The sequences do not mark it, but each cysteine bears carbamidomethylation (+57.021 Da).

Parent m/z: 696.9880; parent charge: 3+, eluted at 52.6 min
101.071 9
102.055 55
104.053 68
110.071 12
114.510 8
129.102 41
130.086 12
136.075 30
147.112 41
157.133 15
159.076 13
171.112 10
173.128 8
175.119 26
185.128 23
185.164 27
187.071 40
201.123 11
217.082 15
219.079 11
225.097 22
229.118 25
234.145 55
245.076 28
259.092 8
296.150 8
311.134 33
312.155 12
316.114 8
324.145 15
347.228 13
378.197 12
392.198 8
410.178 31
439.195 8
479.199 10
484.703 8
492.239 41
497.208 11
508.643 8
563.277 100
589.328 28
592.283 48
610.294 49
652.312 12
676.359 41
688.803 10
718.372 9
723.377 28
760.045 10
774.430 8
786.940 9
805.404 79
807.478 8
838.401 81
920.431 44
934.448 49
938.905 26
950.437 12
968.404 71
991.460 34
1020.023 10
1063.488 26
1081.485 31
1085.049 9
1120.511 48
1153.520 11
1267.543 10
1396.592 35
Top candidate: SHNASIIDMGEESENQLSK
Posterior probability: 99%
Mods: none
Theoretical neutral mass: 2087.9430 Da
Intensity explained: 54%
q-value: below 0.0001
Residues whose order the peaks leave open: S1-H2, N3-A4, N15-Q16
Assigned peaks:
y1	147.11
y2	234.15
y3	347.23
y5	589.33
y6	718.37
y7	805.40
y8	934.45
y9	1063.49
y10	1120.51
b2	225.10
b4	410.18
b5	497.21
b6	610.29
b7	723.38
b8	838.40
y1-18	129.10
y1-17	130.09
b5-18	479.20
b6-18	592.28
int(AS)	159.08
int(SI-28)	173.13
int(GE)	187.07
int(SI)	201.12
int(ES)	217.08
int(ID)	229.12
int(EE)	259.09
int(GEE)	316.11
immonium Q	101.07
immonium E	102.06
immonium M	104.05
immonium H	110.07

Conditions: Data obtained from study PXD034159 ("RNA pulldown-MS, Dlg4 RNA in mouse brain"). Sampled organism(s): Mus musculus. Experimental condition: material: brain lysate; extract: RNA pulldown eluate (biotin elution). Digestion: trypsin. The peptides were measured on Q Exactive HF.